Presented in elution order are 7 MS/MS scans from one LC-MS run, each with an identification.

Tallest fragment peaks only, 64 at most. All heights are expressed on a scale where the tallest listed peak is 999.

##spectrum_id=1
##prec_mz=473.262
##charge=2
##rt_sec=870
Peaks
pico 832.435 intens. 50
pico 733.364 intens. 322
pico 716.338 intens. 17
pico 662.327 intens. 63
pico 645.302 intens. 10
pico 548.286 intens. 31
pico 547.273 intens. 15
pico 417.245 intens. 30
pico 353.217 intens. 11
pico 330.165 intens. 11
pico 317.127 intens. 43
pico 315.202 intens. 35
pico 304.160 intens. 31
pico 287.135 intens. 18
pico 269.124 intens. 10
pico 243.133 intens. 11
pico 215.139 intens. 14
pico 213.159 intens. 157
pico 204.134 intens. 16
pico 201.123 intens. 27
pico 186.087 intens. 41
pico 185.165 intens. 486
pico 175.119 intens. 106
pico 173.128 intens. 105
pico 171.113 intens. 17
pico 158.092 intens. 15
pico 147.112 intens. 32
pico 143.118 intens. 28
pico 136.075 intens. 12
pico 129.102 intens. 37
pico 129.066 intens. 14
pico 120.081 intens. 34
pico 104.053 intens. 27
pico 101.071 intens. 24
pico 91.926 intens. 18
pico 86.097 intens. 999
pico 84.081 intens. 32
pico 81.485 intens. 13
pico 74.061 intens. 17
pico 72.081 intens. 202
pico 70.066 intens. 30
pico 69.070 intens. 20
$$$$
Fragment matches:
y1 175.12
y2 304.16
y3 417.25
y4 548.29
y5 662.33
y6 733.36
y7 832.44
b2 213.16
y1-17 158.09
y2-17 287.14
y5-17 645.30
y6-17 716.34
a2 185.17
VA-28 internal 143.12
VA internal 171.11
AN internal 186.09
IE-28 internal 215.14
IE internal 243.13
ANM internal 317.13
V immonium 72.08
L/I immonium 86.10
M immonium 104.05
Peptide call: IVANMIER
Est. probability: 99%
Lower-ranked matches: none close
Modifications: none
Intensity explained: 84%
Protein match: TldD/PmbA family protein, putative (COPRO5265_0060, B5Y6N5)

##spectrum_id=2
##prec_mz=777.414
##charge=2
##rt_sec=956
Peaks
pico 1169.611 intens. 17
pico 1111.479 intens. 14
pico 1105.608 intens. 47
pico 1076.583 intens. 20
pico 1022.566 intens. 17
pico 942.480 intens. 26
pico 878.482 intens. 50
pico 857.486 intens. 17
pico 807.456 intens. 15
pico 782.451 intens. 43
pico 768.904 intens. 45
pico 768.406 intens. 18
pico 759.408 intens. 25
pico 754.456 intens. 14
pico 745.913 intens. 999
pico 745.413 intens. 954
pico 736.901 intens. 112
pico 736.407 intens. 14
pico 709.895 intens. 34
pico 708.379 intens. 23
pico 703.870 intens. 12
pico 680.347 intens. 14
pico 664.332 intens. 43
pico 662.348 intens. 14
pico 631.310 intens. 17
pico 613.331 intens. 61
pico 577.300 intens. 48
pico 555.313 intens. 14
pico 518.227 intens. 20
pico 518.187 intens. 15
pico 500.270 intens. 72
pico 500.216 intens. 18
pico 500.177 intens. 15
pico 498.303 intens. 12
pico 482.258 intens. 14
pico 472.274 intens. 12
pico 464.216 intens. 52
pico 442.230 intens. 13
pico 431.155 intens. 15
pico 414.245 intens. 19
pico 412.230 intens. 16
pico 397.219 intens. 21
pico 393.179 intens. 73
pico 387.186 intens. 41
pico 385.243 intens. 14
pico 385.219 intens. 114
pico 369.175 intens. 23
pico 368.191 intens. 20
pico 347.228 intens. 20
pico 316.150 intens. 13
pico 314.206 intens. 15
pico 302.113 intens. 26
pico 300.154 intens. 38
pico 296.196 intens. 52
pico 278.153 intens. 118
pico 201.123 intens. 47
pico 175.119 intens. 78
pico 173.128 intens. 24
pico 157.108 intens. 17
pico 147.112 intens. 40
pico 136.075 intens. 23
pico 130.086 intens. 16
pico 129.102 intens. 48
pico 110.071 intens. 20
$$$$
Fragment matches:
y1 175.12
y4 414.25
y9 942.48
y11 1169.61
b3 385.22
b4 498.30
b7 782.45
y1-18 157.11
y4-17 397.22
y7-64 708.38
y9-64 878.48
y11-64 1105.61
b3-17 368.19
b10-64 1076.58
a7 754.46
precursor-64^2+ 745.41
precursor-18^2+ 768.41
precursor-17^2+ 768.90
precursor-64^2+ isotope 745.91
Peptide call: RLDINGLPM[+15.9949]NPAAR
Est. probability: 90%
Lower-ranked matches: none close
Modifications: oxidation on M9
Intensity explained: 65%
Protein match: V-type ATP synthase beta chain (atpB, A3DHP1)

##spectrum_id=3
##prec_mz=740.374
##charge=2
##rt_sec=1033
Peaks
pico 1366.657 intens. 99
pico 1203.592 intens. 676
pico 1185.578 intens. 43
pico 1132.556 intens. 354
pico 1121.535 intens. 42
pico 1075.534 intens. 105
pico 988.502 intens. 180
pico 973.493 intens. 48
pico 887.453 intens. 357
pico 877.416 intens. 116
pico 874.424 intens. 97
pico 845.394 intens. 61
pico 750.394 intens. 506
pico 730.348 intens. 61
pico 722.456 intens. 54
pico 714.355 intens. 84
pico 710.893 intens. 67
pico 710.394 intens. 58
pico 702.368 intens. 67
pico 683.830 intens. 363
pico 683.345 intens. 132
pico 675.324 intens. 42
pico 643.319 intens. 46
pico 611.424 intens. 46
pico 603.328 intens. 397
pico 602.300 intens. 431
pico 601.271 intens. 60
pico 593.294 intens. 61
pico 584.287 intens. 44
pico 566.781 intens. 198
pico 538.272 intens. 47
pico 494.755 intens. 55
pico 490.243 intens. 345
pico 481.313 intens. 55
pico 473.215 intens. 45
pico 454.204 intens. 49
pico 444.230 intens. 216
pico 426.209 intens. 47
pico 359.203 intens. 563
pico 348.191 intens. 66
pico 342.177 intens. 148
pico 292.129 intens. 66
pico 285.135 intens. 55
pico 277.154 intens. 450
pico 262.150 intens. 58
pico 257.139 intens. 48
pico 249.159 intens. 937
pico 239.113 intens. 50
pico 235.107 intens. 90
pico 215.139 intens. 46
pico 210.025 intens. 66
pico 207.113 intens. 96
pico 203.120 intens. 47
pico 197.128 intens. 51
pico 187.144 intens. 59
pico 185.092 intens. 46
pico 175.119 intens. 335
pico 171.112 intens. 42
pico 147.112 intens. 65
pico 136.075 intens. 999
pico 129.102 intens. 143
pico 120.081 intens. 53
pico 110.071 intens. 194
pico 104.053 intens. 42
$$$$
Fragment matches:
y1 175.12
y2 262.15
y3 359.20
y4 490.24
y5 603.33
y6 750.39
y7 887.45
y7^2+ 444.23
y8 988.50
y8^2+ 494.76
y9 1075.53
y9^2+ 538.27
y10 1132.56
y10^2+ 566.78
y11 1203.59
y11^2+ 602.30
y12 1366.66
y12^2+ 683.83
b2 277.15
b3 348.19
b6 593.29
b7 730.35
b8 877.42
b10 1121.54
y3-17 342.18
y4-17 473.22
y11-18 1185.58
y12-17^2+ 675.32
a2 249.16
PS internal 185.09
YA-28 internal 207.11
YA internal 235.11
TH internal 239.11
HF-28 internal 257.14
HF internal 285.14
YAG internal 292.13
M immonium 104.05
H immonium 110.07
F immonium 120.08
Y immonium 136.08
Peptide call: IYAGSTHFLMPSR
Est. probability: 99%
Lower-ranked matches: none close
Modifications: none
Intensity explained: 85%
Protein match: Glycogen synthase (glgA, B5YA13)

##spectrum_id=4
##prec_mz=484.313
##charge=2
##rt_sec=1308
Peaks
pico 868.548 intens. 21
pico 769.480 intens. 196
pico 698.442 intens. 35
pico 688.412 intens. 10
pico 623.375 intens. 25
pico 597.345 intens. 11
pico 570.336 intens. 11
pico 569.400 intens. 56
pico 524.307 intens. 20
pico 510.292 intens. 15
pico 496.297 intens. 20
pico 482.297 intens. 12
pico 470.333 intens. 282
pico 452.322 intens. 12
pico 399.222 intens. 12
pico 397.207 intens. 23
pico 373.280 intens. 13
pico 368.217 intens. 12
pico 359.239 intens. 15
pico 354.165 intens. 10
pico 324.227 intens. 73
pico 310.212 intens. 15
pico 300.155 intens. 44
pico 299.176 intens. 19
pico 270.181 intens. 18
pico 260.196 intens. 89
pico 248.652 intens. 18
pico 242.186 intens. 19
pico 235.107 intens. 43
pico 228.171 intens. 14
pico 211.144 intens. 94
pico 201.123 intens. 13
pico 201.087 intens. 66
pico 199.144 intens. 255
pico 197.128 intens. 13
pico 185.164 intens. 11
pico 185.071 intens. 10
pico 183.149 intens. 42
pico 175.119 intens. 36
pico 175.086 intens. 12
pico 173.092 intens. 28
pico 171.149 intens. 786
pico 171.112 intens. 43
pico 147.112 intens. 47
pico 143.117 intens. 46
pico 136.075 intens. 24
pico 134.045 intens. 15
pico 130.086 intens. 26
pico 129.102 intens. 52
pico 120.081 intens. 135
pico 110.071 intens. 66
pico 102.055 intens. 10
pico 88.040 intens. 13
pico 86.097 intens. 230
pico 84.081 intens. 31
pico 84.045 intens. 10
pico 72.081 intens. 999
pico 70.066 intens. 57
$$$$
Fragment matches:
y1 147.11
y2 260.20
y3 373.28
y4 470.33
y5 569.40
y6 698.44
y7 769.48
y8 868.55
b2 199.14
b3 270.18
b4 399.22
y1-18 129.10
y1-17 130.09
y4-18 452.32
a2 171.15
a3 242.19
VA-28 internal 143.12
VA internal 171.11
AE-28 internal 173.09
PL-28 internal 183.15
VP internal 197.13
AE internal 201.09
PL internal 211.14
VAE internal 300.16
VPL internal 310.21
PLL internal 324.23
AEVP internal 397.21
P immonium 70.07
V immonium 72.08
E-18 immonium 84.05
K-17 immonium 84.08
L/I immonium 86.10
E immonium 102.06
Peptide call: VVAEVPLLK
Est. probability: 99%
Lower-ranked matches: none close
Modifications: none
Intensity explained: 86%
Protein match: Putative arsenical pump-driving ATPase (MTH_1511, O27555)

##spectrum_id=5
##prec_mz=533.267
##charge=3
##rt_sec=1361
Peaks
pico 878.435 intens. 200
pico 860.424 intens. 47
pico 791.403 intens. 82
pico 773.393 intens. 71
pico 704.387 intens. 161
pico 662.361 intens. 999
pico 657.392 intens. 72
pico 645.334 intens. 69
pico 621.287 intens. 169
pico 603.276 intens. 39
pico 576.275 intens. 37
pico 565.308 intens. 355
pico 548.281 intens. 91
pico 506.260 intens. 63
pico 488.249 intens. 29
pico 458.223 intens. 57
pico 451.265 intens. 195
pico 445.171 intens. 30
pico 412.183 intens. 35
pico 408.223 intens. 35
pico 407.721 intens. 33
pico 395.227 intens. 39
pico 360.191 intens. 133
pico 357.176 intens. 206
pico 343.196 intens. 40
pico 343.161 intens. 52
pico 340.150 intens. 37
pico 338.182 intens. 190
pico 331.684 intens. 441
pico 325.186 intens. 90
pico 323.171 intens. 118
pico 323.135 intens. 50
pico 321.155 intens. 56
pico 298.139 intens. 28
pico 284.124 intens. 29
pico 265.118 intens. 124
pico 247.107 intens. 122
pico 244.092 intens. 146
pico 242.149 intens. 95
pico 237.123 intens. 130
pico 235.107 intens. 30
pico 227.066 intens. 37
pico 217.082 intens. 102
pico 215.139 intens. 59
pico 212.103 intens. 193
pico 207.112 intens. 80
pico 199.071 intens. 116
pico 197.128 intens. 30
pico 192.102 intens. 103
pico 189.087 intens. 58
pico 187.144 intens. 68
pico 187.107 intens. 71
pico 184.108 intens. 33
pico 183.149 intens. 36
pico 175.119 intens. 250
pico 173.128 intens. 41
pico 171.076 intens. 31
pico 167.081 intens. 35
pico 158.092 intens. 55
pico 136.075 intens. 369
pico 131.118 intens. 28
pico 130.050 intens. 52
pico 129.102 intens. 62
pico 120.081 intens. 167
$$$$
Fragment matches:
y1 175.12
y2 338.18
y3 451.27
y4 565.31
y5 662.36
y5^2+ 331.68
y6 791.40
y7 878.44
b2 265.12
b4 506.26
b5 621.29
y1-17 158.09
y2-17 321.16
y4-17 548.28
y5-17 645.33
y5-17^2+ 323.17
y6-18 773.39
y7-18 860.42
b2-18 247.11
b3-18 360.19
b4-18 488.25
b5-18 603.28
a2 237.12
PN-28 internal 184.11
VS internal 187.11
TL-28 internal 187.14
SE-28 internal 189.09
TL-18 internal 197.13
SE-18 internal 199.07
PN internal 212.10
TL internal 215.14
SE internal 217.08
LQ internal 242.15
QD internal 244.09
PNL internal 325.19
QDV internal 343.16
TLQ internal 343.20
LQD internal 357.18
TLQD internal 458.22
Y immonium 136.08
Peptide call: YTLQDVSEPNLYR
Est. probability: 99%
Lower-ranked matches: none close
Modifications: none
Intensity explained: 82%
Protein match: Pyruvate carboxyltransferase (Cthe_3157, A3DK73)

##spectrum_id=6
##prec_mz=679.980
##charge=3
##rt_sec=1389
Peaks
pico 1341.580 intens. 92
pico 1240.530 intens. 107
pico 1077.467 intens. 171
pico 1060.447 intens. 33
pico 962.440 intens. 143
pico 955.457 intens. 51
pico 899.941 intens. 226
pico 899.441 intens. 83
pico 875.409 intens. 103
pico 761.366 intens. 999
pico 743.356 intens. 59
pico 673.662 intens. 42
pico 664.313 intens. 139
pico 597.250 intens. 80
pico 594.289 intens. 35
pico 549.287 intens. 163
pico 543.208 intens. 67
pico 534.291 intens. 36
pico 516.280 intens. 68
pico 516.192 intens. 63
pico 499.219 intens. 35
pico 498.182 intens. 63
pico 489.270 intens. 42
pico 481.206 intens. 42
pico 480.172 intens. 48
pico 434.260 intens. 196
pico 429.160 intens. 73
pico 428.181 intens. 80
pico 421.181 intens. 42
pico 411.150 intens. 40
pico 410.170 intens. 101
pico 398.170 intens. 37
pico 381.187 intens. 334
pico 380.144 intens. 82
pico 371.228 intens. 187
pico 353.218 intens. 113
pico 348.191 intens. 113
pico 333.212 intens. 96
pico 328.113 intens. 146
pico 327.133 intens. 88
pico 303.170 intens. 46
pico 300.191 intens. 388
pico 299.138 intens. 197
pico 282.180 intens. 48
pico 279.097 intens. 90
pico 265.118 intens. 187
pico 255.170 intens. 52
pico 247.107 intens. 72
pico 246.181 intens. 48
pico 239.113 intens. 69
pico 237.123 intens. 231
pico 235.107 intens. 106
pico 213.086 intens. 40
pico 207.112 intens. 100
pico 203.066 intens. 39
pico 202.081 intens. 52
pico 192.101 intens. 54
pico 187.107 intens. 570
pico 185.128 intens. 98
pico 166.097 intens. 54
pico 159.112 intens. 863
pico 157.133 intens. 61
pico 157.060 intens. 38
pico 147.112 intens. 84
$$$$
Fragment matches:
y1 147.11
y2 246.18
y3 333.21
y4 434.26
y5 549.29
y6 664.31
y7 761.37
y7^2+ 381.19
y8 875.41
y9 962.44
y10 1077.47
y11 1240.53
y12 1341.58
b2 187.11
b3 300.19
b4 371.23
b5 534.29
y7-18 743.36
y10-17 1060.45
b3-18 282.18
b4-18 353.22
b5-18 516.28
a2 159.11
LA-28 internal 157.13
LA internal 185.13
SN internal 202.08
DS internal 203.07
AY-28 internal 207.11
PD internal 213.09
AY internal 235.11
YT-28 internal 237.12
YT-18 internal 247.11
YT internal 265.12
YD internal 279.10
YY-28 internal 299.14
YY internal 327.13
PDD internal 328.11
LAY internal 348.19
TYD internal 380.14
AYY internal 398.17
YYT-18 internal 410.17
YYT internal 428.18
PDDT internal 429.16
YDSN internal 480.17
AYYT internal 499.22
PDDTS internal 516.19
YTYD internal 543.21
Peptide call: SVLAYYTYDSNPDDTSVK
Est. probability: 99%
Lower-ranked matches: none close
Modifications: none
Intensity explained: 87%
Protein match: Citrate synthase (Cthe_3027, A3DJU4)

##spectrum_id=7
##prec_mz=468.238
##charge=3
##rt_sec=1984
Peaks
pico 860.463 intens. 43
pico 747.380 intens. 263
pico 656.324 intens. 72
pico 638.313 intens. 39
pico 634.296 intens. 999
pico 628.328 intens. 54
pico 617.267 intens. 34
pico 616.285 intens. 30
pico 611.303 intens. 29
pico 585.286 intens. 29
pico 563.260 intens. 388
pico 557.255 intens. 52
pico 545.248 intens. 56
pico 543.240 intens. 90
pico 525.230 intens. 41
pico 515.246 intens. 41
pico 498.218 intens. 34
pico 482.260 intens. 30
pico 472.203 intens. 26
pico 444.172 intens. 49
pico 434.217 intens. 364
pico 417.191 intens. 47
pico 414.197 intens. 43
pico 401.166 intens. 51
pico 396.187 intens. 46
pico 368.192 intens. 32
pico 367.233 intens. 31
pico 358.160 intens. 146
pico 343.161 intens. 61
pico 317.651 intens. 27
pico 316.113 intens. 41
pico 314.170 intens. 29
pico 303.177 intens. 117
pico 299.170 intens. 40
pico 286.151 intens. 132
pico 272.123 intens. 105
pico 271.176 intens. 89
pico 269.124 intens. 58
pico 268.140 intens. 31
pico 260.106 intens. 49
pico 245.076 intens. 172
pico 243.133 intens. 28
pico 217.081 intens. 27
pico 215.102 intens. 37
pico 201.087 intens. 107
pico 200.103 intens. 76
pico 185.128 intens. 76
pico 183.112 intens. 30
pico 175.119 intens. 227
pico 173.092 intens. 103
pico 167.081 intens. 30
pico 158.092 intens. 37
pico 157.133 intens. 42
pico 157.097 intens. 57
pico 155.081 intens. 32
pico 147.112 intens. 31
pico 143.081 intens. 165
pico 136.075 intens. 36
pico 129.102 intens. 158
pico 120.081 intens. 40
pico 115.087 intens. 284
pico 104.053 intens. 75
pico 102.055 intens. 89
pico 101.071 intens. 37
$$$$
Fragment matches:
y1 175.12
y2 303.18
y3 434.22
y4 563.26
y5 634.30
y5^2+ 317.65
y6 747.38
y7 860.46
b2 143.08
b3 200.10
b4 299.17
b5 414.20
b6 543.24
b7 656.32
y1-17 158.09
y2-17 286.15
y3-17 417.19
y4-18 545.25
y5-18 616.29
y5-17 617.27
b5-18 396.19
b6-18 525.23
b7-18 638.31
a2 115.09
a4 271.18
a6 515.25
a7 628.33
GV-28 internal 129.10
GV internal 157.10
IA-28 internal 157.13
AE-28 internal 173.09
IA internal 185.13
AE internal 201.09
VD internal 215.10
DE-28 internal 217.08
EL internal 243.13
DE internal 245.08
MQ internal 260.11
GVD internal 272.12
IAE internal 314.17
AGVD internal 343.16
DEL internal 358.16
GVDE internal 401.17
Q immonium 101.07
E immonium 102.06
M immonium 104.05
Peptide call: AAGVDELIAEMQR
Est. probability: 99%
Lower-ranked matches: none close
Modifications: none
Intensity explained: 89%
Protein match: Extracellular solute-binding protein family 1 (Cst_c26520, L7VS50)

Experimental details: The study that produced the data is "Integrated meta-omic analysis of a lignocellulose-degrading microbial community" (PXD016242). Sample details: organism: SEM1b microbial consortium (Ruminiclostridium thermocellum, Coprothermobacter proteolyticus, Methanothermobacter thermautotrophicus and others); material: cells from culture; medium: spruce cellulose medium; time: 18 h. Enzyme used for proteolysis: trypsin. Setup: Q Exactive, HCD.